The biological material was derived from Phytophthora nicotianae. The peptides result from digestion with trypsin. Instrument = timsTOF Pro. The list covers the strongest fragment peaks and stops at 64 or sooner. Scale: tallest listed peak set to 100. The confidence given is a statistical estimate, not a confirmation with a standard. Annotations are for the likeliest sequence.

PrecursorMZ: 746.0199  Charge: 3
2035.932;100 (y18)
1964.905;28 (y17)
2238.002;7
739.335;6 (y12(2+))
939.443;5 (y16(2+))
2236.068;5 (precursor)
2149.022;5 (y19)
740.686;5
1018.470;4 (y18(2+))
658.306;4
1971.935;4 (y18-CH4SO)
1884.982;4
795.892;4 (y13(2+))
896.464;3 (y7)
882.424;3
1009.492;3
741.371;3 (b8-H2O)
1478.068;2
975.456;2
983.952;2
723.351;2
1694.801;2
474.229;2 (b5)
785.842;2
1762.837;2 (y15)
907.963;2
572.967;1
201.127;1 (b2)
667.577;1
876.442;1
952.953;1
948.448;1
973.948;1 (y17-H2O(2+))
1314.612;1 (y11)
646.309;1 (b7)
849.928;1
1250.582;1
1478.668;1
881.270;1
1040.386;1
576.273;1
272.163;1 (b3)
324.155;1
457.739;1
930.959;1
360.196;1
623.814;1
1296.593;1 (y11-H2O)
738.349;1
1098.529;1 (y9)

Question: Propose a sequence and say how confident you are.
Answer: SIASDATLYTDSN[+0.9840]GLEFM[+15.9949]KR
Chance of being right: 95%

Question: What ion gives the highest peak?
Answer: For m/z 2035.932, the assignment is y18: the last 18 residues (ASDATLYTDSNGLEFMKR), charge 1+.

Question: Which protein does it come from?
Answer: Alpha-mannosidase (L917_08049, W2L8Z6), residues 726 to 745; number of other genes with the same peptide: 4.